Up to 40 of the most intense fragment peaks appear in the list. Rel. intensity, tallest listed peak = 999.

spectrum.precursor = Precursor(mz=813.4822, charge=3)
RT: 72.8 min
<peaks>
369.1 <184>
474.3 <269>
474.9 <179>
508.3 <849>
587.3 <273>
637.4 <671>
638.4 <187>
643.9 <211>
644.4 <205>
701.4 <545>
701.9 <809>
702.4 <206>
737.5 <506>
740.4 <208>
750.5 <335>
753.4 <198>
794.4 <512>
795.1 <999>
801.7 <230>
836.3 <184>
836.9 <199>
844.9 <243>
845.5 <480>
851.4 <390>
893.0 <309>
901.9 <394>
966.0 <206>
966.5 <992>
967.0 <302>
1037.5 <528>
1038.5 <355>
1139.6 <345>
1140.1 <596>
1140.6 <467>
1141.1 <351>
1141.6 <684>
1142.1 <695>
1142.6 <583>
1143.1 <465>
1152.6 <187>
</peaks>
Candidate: [TMTpro]-K[TMTpro]PLPELDGETLEGK[TMTpro], 0.99
Mods: a TMTpro tag on the N-terminus, a TMTpro tag on K1 and a TMTpro tag on K14
Precursor error: -0.1 ppm
Explained intensity: 50%
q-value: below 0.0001
Organism: Streptomyces formicae
Peak annotations:
- b1^2, 369.1
- b3^2, 474.3
- y2, 508.3
- b5^2, 587.3
- y3, 637.4
- y3 isotope, 638.4
- b6^2, 643.9
- b7^2, 701.9
- b1, 737.5
- y4, 750.5
- b9^2, 794.4
- b10-18^2 or b10-17^2, 836.3
- b10^2, 845.5
- y5 or y13^2, 851.4
- b11^2, 901.9
- b12^2, 966.5
- y7, 1037.5
- y7 isotope, 1038.5
- y8, 1152.6

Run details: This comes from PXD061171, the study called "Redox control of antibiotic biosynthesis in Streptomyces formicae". The analysed material came from Streptomyces formicae. Sample conditions: material: whole-cell biomass; medium: SFM agar; time: 5 days growth. The proteins underwent trypsin digestion. Spectra were recorded on Orbitrap Eclipse using CID fragmentation. The fragment scans are low resolution (about ±0.5 m/z).